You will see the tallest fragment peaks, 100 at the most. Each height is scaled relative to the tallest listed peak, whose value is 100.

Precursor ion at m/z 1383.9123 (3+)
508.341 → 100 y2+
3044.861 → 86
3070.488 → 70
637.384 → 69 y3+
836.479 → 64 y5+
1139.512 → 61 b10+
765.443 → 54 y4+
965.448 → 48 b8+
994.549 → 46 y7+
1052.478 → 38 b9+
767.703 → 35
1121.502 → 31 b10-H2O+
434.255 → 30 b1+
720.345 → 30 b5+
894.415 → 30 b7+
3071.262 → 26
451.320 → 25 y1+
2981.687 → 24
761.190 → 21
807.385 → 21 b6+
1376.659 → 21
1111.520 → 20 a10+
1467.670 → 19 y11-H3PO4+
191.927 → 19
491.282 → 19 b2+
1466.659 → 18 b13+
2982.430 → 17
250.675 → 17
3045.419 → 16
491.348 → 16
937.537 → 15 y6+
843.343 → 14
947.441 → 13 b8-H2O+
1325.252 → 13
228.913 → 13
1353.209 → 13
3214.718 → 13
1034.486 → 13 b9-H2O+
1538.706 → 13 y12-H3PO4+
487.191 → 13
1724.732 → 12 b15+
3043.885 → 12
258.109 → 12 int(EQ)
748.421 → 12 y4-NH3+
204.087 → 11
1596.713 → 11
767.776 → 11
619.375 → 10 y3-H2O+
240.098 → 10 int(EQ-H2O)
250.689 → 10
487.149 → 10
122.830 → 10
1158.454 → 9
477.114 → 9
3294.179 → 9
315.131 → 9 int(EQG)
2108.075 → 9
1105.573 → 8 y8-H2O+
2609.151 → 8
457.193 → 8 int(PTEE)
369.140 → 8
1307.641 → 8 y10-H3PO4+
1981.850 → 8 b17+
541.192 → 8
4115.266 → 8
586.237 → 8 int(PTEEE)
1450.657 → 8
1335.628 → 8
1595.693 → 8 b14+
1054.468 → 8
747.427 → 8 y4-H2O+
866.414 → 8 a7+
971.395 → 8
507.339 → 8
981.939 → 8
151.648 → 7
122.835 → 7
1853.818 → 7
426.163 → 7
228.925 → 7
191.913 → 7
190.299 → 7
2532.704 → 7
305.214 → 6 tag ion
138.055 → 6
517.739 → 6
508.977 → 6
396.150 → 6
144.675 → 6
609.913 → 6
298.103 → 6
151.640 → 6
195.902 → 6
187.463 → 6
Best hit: (tmtpro)-EGGGDSSASSPTEEEQEQGEMSAC(cam)S(ph)DEGTAQEGK(tmtpro)
Conf.: 0.99
Could also be: none
Calculated mass: 4148.7081 Da; Intensity explained: 55%

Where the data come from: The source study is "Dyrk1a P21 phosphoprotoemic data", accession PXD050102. The origin of the sample is Mus musculus. The protein sample was treated with trypsin for digestion. Acquisition: HCD on Orbitrap Fusion.